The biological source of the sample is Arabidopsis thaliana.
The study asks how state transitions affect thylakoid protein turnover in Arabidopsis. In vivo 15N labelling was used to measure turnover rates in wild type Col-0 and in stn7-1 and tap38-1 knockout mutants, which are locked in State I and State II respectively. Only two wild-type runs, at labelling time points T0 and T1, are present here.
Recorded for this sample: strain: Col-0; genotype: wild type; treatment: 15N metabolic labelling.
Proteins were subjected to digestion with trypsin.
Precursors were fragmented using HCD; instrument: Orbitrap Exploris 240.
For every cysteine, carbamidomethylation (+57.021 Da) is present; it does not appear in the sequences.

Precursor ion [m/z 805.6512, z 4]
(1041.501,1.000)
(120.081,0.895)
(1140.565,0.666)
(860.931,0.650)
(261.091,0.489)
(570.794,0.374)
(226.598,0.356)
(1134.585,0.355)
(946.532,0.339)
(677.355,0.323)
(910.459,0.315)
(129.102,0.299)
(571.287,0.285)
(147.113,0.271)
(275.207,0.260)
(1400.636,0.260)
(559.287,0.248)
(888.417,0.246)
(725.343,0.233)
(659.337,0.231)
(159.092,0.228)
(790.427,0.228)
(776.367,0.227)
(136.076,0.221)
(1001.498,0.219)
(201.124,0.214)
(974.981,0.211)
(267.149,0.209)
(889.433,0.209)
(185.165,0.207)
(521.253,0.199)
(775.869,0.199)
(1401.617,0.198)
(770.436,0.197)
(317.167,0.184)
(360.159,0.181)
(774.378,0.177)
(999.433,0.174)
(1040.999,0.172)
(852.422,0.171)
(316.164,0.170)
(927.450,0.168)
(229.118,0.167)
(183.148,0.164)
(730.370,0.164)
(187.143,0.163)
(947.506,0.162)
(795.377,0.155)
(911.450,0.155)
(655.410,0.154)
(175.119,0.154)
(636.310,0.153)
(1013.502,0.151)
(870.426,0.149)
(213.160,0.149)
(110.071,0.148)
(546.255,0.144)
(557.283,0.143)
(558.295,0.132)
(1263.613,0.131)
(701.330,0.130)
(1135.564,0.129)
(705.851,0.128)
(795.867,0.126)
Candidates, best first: {"VLVHEYEGNVMEVIGTGEEGMGVISEADKK": "firm, 99%"}
Chemical formula: C138H223N35O49S2; Mass error: +8.7 ppm; Explained intensity: 63%; Bond coverage: 17 of 29; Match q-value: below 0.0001; Order not fixed by the main ion series: V1-L2, V3-E7, I14-G15, G17-E18, G20-M21, G22-V23, S25-D28
Peak identities: 147.113 y1, 275.207 y2, 677.355 y6, 790.427 y7, 946.532 y9, 1134.585 y11, 1263.613 y12, 725.343 y14++, 775.869 y15++, 860.931 y17++, 910.459 y18++, 974.981 y19++, 213.160 b2, 870.426 b7, 927.450 b8, 1041.501 b9, 521.253 b9++, 1140.565 b10, 570.794 b10++, 636.310 b11++, 1400.636 b12, 129.102 y1-H2O, 659.337 y6-H2O, 559.287 y11-NH3++, 795.377 y16-H2O++, 795.867 y16-NH3++, 852.422 b7-H2O, 185.165 a2, 1013.502 a9, 201.124 internal IS, 229.118 internal EV, 261.091 internal ME, 360.159 internal VME, 110.071 imm H, 136.076 imm Y, 776.367 y15++ iso1